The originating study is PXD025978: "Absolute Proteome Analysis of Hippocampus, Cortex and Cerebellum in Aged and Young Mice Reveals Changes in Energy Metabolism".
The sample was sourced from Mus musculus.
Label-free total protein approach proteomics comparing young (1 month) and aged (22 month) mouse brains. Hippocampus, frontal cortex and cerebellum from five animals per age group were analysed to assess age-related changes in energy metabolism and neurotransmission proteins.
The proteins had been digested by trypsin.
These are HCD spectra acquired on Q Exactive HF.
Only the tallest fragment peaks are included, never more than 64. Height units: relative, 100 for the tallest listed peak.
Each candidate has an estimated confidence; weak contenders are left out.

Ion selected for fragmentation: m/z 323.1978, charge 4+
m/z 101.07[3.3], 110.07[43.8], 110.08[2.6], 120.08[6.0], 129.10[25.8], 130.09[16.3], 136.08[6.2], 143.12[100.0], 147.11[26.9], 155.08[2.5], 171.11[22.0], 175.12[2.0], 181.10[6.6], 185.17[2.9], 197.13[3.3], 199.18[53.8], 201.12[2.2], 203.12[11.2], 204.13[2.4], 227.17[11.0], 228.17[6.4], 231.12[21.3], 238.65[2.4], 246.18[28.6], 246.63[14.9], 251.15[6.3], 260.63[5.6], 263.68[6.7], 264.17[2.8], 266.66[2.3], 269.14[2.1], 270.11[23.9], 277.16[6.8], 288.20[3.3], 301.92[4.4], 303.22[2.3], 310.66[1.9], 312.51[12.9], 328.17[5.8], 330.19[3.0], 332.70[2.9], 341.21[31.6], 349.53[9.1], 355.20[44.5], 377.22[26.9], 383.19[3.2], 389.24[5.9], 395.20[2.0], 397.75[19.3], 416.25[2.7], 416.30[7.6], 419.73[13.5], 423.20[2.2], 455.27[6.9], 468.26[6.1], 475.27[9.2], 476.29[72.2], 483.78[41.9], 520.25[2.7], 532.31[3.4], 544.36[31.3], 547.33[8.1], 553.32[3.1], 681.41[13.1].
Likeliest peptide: LLPGDIHQIRK
Confidence in the match: confident, 99%
Calculated monoisotopic mass: 1288.7616 Da
Mass error: +0.4 ppm
Cleavages seen: 9 of 10
Organism: Mus musculus
Order taken from the database: none
Peak identities: a2+ = 199.18; y9+++ = 355.20; immonium H = 110.07; y8++ = 483.78; y5++ = 341.21; y4+ = 544.36; y1+ = 147.11; y1-H2O+ = 129.10; int PGD = 270.11; y6++ = 397.75; y1-NH3+ = 130.09; y5+ = 681.41; b2+ = 227.17; y8-NH3++ = 475.27; y3+ = 416.30; y7++ = 455.27; int IH = 251.15; y6-NH3++ = 389.24; y9++ = 532.31; immonium Q = 101.07; int LPGD = 383.19; y5-NH3++ = 332.70; y4-NH3++ = 264.17; int PGDIH = 520.25; int PG = 155.08; y9++++ = 266.66; y2+ = 303.22; int GDIH = 423.20